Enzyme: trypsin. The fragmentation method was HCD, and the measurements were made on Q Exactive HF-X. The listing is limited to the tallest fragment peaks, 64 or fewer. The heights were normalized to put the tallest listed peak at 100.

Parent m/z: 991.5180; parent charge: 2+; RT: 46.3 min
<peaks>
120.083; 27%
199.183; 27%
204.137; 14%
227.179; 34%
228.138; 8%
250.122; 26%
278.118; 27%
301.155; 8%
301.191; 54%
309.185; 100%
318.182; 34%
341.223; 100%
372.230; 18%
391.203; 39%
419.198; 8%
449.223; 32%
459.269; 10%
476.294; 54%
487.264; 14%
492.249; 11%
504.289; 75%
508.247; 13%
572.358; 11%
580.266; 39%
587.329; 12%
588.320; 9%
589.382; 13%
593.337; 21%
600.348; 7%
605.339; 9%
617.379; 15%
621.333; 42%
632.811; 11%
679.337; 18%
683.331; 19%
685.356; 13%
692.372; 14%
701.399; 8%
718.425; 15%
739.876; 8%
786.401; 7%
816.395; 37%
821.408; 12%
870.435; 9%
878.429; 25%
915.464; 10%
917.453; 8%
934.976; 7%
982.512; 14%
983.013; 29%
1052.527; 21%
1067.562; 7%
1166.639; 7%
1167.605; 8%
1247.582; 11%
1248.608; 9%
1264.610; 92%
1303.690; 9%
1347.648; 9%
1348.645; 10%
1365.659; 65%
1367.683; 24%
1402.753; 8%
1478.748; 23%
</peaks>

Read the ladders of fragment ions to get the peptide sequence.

The precursor appears at m/z 991.5180 with charge 2+; its neutral mass is 1981.021 Da.

The y ions, taken from the C-terminus, build up from water plus a proton (19.018):
y2 204.137: +185.119 = possibly G + K
y3 318.182: +114.045 = N
y4 449.223: +131.041 = M
y5 580.266: +131.043 = M
y6 679.337: +99.071 = V
y7 816.395: +137.058 = H
y8 915.464: +99.069 = V
y9 1052.527: +137.063 = H
y11 1264.610: +212.083 = possibly D + P
y12 1365.659: +101.049 = T
y13 1478.748: +113.089 = L/I
Gap between the last y ion and the whole peptide (MH+): 503.28 = an unassigned stretch

Beginning at a proton (1.007), read the b ions from the N-terminus:
b2 227.179: +226.172 = a mass that would fit L/I + L/I
b3 341.223: +114.044 = N
b4 504.289: +163.066 = Y
b5 617.379: +113.090 = L/I
b6 718.425: +101.046 = T
b? 1067.562: +349.137 = possibly W + Y
b? 1166.639: +99.077 = V
b? 1303.690: +137.051 = H
b? 1402.753: +99.063 = V

Combined: {226.172}NYLT{212.083}HVHVMMN{185.119}. These steps give only the mass of each gap. Each L may be isoleucine.

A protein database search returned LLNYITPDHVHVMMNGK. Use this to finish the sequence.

The gap of 226.172 is LL, calculated 226.168.
The gap of 212.083 is PD, calculated 212.080.
The gap of 185.119 is GK, calculated 185.116.
Calculated mass 1980.991 Da; observed 1981.021 Da.

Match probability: 0.99
Matched peaks: 341.223 b3; 1264.610 y11; 504.289 b4; 1365.659 y12; 476.294 a4; 391.203 LNY internal; 580.266 y5; 816.395 y7; 227.179 b2; 318.182 y3; 449.223 y4; 983.013 p-NH3 2+; 199.183 a2; 278.118 NY internal; 250.122 NY-CO internal; 878.429 y15 2+; 1478.748 y13; 1052.527 y9; 683.331 y12 2+; 679.337 y6; 718.425 b6; 617.379 b5; 982.512 p-H2O 2+; 204.137 y2; 487.264 b4-NH3; 685.356 PDHVHV internal; 589.382 a5; 821.408 y14 2+; 1247.582 y11-NH3; 492.249 NYIT internal; 632.811 y11 2+; 1348.645 y12-NH3; 915.464 y8; 1347.648 y12-H2O; 1303.690 b11; 701.399 b6-NH3; 1402.753 b12; 739.876 y13 2+; 228.138 LN internal; 301.155 y3-NH3; 600.348 b5-NH3; 1166.639 b10; 1067.562 b9; 934.976 y16 2+